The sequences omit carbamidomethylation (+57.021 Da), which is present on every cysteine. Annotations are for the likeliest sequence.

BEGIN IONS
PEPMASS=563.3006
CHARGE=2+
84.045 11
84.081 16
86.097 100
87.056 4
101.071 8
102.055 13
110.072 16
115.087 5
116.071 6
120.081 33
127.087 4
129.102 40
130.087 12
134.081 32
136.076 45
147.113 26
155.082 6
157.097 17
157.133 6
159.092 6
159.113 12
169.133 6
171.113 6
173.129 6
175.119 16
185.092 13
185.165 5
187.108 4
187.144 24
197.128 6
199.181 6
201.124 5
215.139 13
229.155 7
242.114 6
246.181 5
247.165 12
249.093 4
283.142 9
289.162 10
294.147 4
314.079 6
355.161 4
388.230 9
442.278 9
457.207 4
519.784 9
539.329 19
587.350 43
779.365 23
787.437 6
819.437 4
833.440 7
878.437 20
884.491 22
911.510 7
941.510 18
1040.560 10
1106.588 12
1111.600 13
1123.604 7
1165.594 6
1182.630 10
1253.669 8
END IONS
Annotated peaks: y1 +K (147.113) | y2 +V (246.181) | y5 +PPF (587.350) | y7 +GE[Methyl] (787.437) | y8 +P (884.491) | y9 +G (941.510) | y10++ +P (519.784) | b2 +SP (185.092) | b3 +G (242.114) | y1-H2O (129.102) | y1-NH3 (130.087) | y2-NH3 (229.155) | a2 (157.097) | int. GPGE[Methyl] (355.161) | imm K-NH3 (84.081) | imm F (120.081)
Match: SPGPGE[Methyl]PPFVK (90%)
Mods: methylation on E6 | Theoretical neutral mass: 1124.5866 Da | Precursor mass error: +0.0 ppm | Bond coverage: 7 of 10 | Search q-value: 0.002 | Order not shown by the fragments: G5-E6, P7-F9

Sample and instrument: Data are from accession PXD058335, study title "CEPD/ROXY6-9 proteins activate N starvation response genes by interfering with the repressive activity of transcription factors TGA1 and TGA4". The sample analysed here came from Arabidopsis thaliana. Experimental condition: strain: Col-0; material: root; treatment: biotin 150 µM, 1 h; extract: streptavidin pull-down of biotinylated proteins. Digestion enzyme: trypsin. Run on Q Exactive HF. Fragment m/z values are singly charged equivalents where a charge could be assigned, and as recorded otherwise.